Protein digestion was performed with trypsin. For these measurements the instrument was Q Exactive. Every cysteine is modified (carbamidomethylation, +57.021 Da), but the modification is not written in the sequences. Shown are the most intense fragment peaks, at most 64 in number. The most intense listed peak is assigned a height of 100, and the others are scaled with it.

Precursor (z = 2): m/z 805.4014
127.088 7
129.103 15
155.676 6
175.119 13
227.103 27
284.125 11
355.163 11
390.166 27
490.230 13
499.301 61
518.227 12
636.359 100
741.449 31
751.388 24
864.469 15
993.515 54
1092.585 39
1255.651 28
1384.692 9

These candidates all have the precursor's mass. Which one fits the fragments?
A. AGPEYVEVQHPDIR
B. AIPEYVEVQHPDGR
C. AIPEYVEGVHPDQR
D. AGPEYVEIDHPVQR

D; AGPEYVEIDHPVQR. b and y ions with a match: 8 for A, 1 for B, 2 for C and 11 for D.

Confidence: 99%
What each peak is: 175.119 y1 | 227.103 int. PE | 284.125 int. GPE | 355.163 b4 | 390.166 int. PEY | 490.230 a5 | 499.301 y4 | 518.227 b5 | 636.359 y5 | 751.388 y6 | 864.469 y7 | 993.515 y8 | 1092.585 y9 | 1255.651 y10 | 1384.692 y11